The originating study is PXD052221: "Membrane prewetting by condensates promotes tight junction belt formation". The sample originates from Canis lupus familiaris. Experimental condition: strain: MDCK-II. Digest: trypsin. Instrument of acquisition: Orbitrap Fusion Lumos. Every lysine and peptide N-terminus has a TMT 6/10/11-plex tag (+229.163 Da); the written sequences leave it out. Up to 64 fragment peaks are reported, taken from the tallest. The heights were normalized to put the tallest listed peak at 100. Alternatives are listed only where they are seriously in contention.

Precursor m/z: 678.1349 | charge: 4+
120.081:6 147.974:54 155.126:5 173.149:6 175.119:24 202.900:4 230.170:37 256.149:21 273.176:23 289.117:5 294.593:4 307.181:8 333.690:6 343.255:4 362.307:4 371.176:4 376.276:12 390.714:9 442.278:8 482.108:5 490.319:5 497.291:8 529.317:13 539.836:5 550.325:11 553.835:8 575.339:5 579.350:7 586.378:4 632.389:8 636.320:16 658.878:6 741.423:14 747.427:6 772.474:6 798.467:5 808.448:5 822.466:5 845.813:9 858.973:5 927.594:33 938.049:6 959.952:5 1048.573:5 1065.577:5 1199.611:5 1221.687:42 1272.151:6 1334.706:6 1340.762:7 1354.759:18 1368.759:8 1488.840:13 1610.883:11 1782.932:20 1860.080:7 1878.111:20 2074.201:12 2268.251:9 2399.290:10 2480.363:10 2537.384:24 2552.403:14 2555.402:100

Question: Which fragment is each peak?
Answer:
* 175.119 = y_1
* 442.278 = y_4
* 927.594 = y_6
* 550.325 = y_8^2
* 1488.840 = y_11
* 858.973 = y_13^2
* 2074.201 = y_14
* 808.448 = y_17^3
* 636.320 = b_4
* 497.291 = b_5^2
* 553.835 = b_6^2
* 1221.687 = b_7
* 1368.759 = b_8
* 741.423 = b_9^2
* 1610.883 = b_10
* 1782.932 = b_12
* 2268.251 = b_14
* 845.813 = b_17^3
* 1340.762 = a_8
* 586.378 = internal DKL
* 120.081 = F immonium
* 230.170 = intact tag

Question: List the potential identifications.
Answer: GFSDKLDFLEGDQKPVAR - 0.99

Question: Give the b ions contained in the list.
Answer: b4, b5, b6, b7, b8, b9, b10, b12, b14 and b17.

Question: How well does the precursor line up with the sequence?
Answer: The deviation from the calculated m/z of 678.1349 is 0.0 ppm.